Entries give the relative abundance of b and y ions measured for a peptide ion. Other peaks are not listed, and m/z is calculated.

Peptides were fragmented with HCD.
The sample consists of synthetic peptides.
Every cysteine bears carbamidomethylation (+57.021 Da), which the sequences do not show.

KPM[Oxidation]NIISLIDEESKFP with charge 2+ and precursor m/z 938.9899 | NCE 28
(116.071, 4%) [y1]
(226.155, 10%) [b2]
(263.139, 8%) [y2]
(457.262, 4%) [b8^2]
(600.317, 5%) [b5]
(700.361, 4%) [b12^2]
(713.401, 10%) [b6]
(807.924, 12%) [b14^2]
(826.416, 20%) [y14^2]
(881.458, 100%) [b15^2]
(913.518, 10%) [b8]
(1026.602, 11%) [b9]
(1141.629, 9%) [b10]
(1399.714, 9%) [b12]
(1486.746, 9%) [b13]

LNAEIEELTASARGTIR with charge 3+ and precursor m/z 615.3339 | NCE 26
(228.134, 19%) [b2]
(299.171, 7%) [b3]
(428.214, 6%) [b4]
(466.767, 4%) [y9^2]
(523.309, 5%) [y10^2]
(541.298, 2%) [b5]
(587.831, 12%) [y11^2]
(652.352, 54%) [y12^2]
(708.894, 60%) [y13^2]
(773.415, 38%) [y14^2]
(808.934, 100%) [y15^2]
(865.955, 30%) [y16^2]

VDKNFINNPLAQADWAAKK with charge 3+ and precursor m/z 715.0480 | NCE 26
(147.113, 20%) [y1]
(215.103, 5%) [b2]
(275.208, 10%) [y2]
(346.245, 10%) [y3]
(417.282, 10%) [y4]
(457.241, 15%) [b4]
(459.246, 15%) [y8^2]
(473.243, 40%) [b8^2]
(494.764, 20%) [y9^2]
(521.769, 30%) [b9^2]
(578.311, 10%) [b10^2]
(599.833, 55%) [y11^2]
(603.361, 25%) [y5]
(604.309, 15%) [b5]
(613.830, 10%) [b11^2]
(656.854, 10%) [y12^2]
(713.875, 30%) [y13^2]
(717.393, 20%) [b6]
(718.388, 25%) [y6]
(770.418, 25%) [y14^2]
(789.425, 45%) [y7]
(831.436, 10%) [b7]
(843.952, 30%) [y15^2]
(900.973, 45%) [y16^2]
(917.484, 55%) [y8]
(945.479, 40%) [b8]
(965.021, 10%) [y17^2]
(988.521, 100%) [y9]
(1022.534, 5%) [y18^2]
(1101.605, 10%) [y10]
(1198.658, 20%) [y11]
(1226.653, 5%) [b11]

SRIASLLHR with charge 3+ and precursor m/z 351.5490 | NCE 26
(156.593, 14%) [y2^2]
(175.119, 29%) [y1]
(213.135, 21%) [y3^2]
(244.140, 3%) [b2]
(258.150, 5%) [b5^2]
(269.677, 7%) [y4^2]
(312.178, 100%) [y2]
(314.692, 1%) [b6^2]
(348.711, 1%) [y6^2]
(357.224, 12%) [b3]
(425.262, 95%) [y3]
(428.262, 20%) [b4]
(515.294, 74%) [b5]
(538.346, 13%) [y4]
(625.378, 8%) [y5]
(628.378, 51%) [b6]
(741.462, 6%) [b7]

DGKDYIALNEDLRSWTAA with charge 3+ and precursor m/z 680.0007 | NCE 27
(161.092, 93%) [y2]
(262.140, 21%) [y3]
(301.151, 2%) [b3]
(382.185, 16%) [b7^2]
(416.178, 11%) [b4]
(438.727, 13%) [b8^2]
(448.219, 3%) [y4]
(495.748, 8%) [b9^2]
(560.269, 17%) [b10^2]
(579.241, 20%) [b5]
(617.783, 7%) [b11^2]
(638.320, 3%) [y11^2]
(674.325, 10%) [b12^2]
(691.352, 21%) [y6]
(692.325, 48%) [b6]
(752.376, 32%) [b13^2]
(763.362, 100%) [b7]
(795.892, 26%) [b14^2]
(804.436, 20%) [y7]
(876.446, 48%) [b8]
(888.931, 33%) [b15^2]
(919.463, 38%) [y8]
(939.455, 80%) [b16^2]
(974.974, 21%) [b17^2]
(990.489, 8%) [b9]
(1048.506, 19%) [y9]
(1162.549, 29%) [y10]
(1234.559, 6%) [b11]

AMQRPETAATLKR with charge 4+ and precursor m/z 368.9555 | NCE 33
(175.119, 84%) [y1]
(203.085, 8%) [b2]
(208.653, 8%) [y3^2]
(244.126, 3%) [b4^2]
(254.161, 4%) [y7^3]
(259.176, 19%) [y4^2]
(294.695, 19%) [y5^2]
(303.214, 46%) [y2]
(330.214, 3%) [y6^2]
(380.737, 3%) [y7^2]
(407.697, 2%) [b7^2]
(416.298, 59%) [y3]
(424.246, 8%) [y11^3]
(467.926, 4%) [y12^3]
(487.245, 2%) [b4]
(493.785, 3%) [y9^2]
(517.346, 100%) [y4]
(571.836, 14%) [y10^2]
(588.383, 90%) [y5]
(635.865, 31%) [y11^2]
(659.420, 30%) [y6]
(760.468, 11%) [y7]
(814.388, 9%) [b7]
(885.425, 5%) [b8]
(889.510, 5%) [y8]
(986.563, 7%) [y9]